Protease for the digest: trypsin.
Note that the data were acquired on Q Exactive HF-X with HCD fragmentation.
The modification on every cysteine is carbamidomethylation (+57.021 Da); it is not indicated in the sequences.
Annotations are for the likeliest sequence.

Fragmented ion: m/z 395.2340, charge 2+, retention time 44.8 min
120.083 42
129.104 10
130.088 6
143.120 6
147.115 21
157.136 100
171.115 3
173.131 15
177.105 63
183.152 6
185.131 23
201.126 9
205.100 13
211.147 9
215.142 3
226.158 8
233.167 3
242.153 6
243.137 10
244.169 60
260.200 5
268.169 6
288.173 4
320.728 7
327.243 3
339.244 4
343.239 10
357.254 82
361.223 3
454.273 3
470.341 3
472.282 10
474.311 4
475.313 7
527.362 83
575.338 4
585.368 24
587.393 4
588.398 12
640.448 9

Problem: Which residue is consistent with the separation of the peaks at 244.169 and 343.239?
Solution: Taking the difference yields 99.070, in agreement with valine (V), residue mass 99.068.

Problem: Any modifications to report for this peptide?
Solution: No, none.

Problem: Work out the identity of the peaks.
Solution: Imm-F = 120.083, y1-18 = 129.104, y1-17 = 130.088, y1 = 147.115, a2 = 177.105, b2 = 205.100, y2-18 = 226.158, y2 = 244.169, y3 = 343.239, y4-18 = 454.273, y4 = 472.282, y5 = 585.368

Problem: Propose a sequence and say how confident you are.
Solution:
1. GFLEVPK (99%)

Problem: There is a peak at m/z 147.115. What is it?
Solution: m/z 147.115 is y1: the last residue (K), charge 1+.

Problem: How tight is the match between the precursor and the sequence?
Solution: The error is +12.9 ppm relative to the theoretical m/z of 395.2289.

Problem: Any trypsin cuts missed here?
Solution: It has none.

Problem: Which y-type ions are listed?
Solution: y1, y2, y3, y4 and y5.